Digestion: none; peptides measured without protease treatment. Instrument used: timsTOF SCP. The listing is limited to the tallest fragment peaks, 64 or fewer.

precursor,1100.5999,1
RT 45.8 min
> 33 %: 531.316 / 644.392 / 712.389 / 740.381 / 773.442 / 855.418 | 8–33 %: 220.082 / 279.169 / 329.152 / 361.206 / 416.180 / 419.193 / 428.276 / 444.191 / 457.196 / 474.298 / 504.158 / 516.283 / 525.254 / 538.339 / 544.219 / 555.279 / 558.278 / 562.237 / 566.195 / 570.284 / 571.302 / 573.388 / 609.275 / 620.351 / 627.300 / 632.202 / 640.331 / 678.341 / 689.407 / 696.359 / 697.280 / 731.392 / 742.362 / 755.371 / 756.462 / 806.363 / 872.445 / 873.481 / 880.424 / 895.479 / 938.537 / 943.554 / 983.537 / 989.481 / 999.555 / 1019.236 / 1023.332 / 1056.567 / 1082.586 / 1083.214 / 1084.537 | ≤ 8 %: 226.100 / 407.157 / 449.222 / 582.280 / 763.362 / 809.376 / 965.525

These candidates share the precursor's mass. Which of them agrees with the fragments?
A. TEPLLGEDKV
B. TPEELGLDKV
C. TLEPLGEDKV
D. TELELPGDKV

Option: B; peptide: TPEELGLDKV. b and y ion matches: 6 for A, 12 for B, 5 for C and 5 for D.

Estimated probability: 99%
Peak labels: 855.42 = b8+; 740.38 = b7+; 531.32 = y5+; 644.39 = y6+; 712.39 = a7+; 773.44 = y7+; 627.30 = b6+; 983.54 = b9+; 474.30 = y4+; 457.20 = b4+; 1082.59 = p-H2O+; 999.56 = y9+; 570.28 = b5+; 361.21 = y3+; 609.28 = b6-H2O+; 965.53 = b9-H2O+